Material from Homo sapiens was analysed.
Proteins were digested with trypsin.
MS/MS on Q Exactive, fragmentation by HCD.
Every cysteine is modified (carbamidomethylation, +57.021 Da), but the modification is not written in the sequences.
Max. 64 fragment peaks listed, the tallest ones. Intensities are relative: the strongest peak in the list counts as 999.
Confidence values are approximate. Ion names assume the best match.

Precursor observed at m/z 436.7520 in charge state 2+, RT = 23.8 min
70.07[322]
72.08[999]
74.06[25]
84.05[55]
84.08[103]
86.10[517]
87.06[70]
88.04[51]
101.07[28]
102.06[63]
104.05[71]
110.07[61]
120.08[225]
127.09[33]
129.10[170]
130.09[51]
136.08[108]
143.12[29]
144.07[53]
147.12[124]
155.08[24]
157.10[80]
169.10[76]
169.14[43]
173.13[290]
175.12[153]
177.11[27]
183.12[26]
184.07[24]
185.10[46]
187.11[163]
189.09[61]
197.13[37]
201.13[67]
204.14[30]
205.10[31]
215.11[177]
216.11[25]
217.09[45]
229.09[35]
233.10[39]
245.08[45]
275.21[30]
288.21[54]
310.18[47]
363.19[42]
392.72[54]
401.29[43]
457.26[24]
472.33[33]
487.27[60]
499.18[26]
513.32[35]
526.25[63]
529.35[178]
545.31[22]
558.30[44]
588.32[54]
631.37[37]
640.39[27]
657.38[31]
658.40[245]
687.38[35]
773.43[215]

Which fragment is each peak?
y1: 175.12
y2: 288.21
y3: 401.29
y4: 472.33
y5: 529.35
y6: 658.40
y7: 773.43
b2: 215.11
y6-18: 640.39
a2: 187.11
int(DE-28): 217.09
int(DE): 245.08
imm. V: 72.08
imm. E-18: 84.05
imm. L/I: 86.10
imm. D: 88.04
imm. E: 102.06

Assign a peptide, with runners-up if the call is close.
{"VDEGALLR": 0.99}

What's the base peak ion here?
m/z 72.08 = imm. V; the immonium ion of valine.